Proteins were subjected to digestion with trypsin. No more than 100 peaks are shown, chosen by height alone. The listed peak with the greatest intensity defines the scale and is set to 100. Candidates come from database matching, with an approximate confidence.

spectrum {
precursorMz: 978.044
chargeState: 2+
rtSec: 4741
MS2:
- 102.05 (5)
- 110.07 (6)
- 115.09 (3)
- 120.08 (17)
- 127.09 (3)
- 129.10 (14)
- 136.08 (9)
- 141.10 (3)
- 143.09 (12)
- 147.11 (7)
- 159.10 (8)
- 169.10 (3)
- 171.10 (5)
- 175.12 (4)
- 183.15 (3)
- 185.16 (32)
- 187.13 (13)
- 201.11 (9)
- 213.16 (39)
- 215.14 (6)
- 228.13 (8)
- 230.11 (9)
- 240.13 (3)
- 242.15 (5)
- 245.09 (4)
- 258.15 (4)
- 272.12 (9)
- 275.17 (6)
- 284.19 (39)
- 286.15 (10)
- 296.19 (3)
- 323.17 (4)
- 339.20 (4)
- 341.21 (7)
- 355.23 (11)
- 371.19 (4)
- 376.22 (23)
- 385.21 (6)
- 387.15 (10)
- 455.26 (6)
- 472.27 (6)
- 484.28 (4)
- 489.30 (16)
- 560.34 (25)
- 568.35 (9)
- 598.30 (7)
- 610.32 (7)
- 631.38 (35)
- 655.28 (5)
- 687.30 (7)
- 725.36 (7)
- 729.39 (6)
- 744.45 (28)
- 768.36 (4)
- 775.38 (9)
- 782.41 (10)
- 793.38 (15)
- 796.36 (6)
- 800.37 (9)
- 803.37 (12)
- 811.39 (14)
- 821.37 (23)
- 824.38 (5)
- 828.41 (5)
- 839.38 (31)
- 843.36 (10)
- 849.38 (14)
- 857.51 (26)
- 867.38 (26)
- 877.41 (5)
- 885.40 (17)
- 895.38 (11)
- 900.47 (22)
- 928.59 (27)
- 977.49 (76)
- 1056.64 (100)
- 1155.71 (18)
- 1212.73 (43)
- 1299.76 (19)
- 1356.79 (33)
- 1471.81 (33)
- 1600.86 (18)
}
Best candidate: LVAAEDGSGVGAAIIAALTQK
Probability: 99%
Elemental formula: C85H147N23O29; Share of listed intensity explained: 45%; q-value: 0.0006
Peak identities: 147.11 -> y1, 275.17 -> y2, 376.22 -> y3, 489.30 -> y4, 560.34 -> y5, 631.38 -> y6, 928.59 -> y9, 1056.64 -> y11, 1155.71 -> y12, 1212.73 -> y13, 1299.76 -> y14, 1356.79 -> y15, 1471.81 -> y16, 1600.86 -> y17, 355.23 -> b4, 484.28 -> b5, 800.37 -> b9, 258.15 -> y2-NH3, 472.27 -> y4-NH3, 725.36 -> b8-H2O, 185.16 -> a2, 215.14 -> internal-LT, 228.13 -> internal-VGA, 230.11 -> internal-TQ, 242.15 -> internal-VAA, 272.12 -> internal-AAE, 371.19 -> internal-VAAE, 387.15 -> internal-AAED, 102.05 -> imm. E